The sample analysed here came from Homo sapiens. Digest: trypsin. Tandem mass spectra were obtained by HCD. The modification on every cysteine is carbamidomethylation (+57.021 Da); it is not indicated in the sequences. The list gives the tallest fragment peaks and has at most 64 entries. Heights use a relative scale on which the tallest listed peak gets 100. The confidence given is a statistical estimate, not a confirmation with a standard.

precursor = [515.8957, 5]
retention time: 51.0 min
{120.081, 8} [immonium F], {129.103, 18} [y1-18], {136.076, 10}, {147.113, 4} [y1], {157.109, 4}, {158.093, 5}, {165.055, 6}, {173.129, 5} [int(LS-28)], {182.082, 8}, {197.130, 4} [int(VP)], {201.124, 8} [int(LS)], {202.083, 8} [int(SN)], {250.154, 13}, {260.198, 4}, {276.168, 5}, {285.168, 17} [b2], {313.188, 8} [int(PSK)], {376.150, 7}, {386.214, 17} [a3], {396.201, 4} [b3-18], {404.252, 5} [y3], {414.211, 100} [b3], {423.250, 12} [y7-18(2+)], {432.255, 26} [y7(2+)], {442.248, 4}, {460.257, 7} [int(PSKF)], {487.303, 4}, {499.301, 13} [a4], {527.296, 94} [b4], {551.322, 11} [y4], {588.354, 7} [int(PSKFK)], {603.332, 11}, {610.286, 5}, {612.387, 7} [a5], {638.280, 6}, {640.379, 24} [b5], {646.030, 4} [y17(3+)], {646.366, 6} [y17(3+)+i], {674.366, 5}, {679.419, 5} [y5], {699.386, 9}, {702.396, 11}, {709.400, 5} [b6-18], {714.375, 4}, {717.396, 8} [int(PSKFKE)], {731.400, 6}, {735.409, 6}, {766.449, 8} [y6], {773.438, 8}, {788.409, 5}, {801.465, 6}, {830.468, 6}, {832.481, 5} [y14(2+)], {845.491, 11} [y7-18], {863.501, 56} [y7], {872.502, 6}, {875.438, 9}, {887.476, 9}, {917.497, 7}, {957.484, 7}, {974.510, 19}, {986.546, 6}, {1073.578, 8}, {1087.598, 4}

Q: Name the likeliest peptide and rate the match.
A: RQEILSNAGLRFEVVPSKFKEK
Assignment confidence: very strong, 99%

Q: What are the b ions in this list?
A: b2, b3, b4 and b5.

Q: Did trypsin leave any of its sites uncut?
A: n = 4; after R1, R11, K18 and K20.